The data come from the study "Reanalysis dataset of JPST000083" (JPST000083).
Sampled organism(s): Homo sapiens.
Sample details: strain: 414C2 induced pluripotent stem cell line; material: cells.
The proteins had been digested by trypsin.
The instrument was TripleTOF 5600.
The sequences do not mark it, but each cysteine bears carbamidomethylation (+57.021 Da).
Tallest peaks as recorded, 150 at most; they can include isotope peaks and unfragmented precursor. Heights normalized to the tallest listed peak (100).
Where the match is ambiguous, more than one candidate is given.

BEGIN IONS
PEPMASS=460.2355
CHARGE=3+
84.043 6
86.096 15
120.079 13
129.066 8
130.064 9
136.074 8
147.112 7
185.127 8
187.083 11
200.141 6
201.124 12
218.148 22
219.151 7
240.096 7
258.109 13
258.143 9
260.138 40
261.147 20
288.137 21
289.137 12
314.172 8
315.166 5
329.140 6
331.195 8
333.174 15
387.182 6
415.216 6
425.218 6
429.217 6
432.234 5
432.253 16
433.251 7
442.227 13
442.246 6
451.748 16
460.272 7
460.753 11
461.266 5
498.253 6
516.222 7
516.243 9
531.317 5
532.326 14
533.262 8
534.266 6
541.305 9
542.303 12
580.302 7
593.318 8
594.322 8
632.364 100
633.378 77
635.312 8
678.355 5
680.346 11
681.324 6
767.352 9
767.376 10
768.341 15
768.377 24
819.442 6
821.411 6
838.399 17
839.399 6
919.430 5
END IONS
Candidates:
#1 IAEQVASFQEEK, 0.99
PTMs: none | Formula: C60H95N15O22 | Monoisotopic mass: 1377.6776 Da | Error: +5.1 ppm | Explained intensity: 19% | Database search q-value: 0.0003
Assigned peaks: 84.043 -> Imm-E-H2O, 86.096 -> Imm-L/I, 120.079 -> Imm-F, 147.112 -> y1+, 185.127 -> b2+, 258.143 -> y2-H2O+, 314.172 -> b3+, 387.182 -> y3-H2O+, 442.227 -> b4+, 516.222 -> y4-NH3+, 533.262 -> y4+, 534.266 -> y4+ isotope, 541.305 -> b5+, 594.322 -> b6-H2O+, 767.352 -> y6+, 838.399 -> y7+, 839.399 -> y7+ isotope